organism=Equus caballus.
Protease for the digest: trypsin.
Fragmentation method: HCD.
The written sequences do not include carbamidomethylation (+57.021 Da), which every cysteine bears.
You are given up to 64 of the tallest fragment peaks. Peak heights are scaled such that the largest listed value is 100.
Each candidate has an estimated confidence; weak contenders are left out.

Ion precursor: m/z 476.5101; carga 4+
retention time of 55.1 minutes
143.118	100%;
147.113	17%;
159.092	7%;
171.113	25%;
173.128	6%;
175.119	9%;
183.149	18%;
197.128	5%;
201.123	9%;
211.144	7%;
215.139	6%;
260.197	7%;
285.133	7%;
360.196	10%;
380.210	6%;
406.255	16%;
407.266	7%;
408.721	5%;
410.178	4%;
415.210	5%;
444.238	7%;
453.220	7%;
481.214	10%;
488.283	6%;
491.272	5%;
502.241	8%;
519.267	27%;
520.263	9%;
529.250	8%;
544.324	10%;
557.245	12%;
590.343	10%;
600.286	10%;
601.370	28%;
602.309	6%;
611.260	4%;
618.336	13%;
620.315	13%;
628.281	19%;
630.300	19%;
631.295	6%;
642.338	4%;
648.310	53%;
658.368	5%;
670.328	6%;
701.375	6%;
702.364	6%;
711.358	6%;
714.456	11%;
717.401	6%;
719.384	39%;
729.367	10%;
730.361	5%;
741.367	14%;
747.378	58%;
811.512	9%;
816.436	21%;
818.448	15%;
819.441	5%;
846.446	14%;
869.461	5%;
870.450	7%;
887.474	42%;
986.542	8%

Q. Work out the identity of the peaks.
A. y1 (147.113), y2 (260.197), y3 (407.266), y4 (544.324), y5 (658.368), y6²⁺ (380.210), y7 (816.436), y7²⁺ (408.721), y8 (887.474), y8²⁺ (444.238), y9 (986.542), b2 (171.113), y8-H2O (869.461), y8-NH3 (870.450), y12-NH3²⁺ (642.338), a2 (143.118), int(GTNH) (410.178), int(FRSQ) (519.267)

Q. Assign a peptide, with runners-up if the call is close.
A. AVEFRSQVVAGTNHFIK
Chance of being right: 99%

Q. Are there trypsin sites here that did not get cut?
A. Yes; the enzyme missed 1, after R5.

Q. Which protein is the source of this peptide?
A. Cystatin domain-containing protein (A0A9L0TL07), residues 157 to 173 (not unique: other genes encoding it, 8).

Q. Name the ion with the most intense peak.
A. Peak at m/z 143.118, assigned a2: the first 2 residues (AV), charge 1+, minus CO.

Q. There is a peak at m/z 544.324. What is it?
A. The signal at m/z 544.324 corresponds to y4, namely the last 4 residues (HFIK), charge 1+.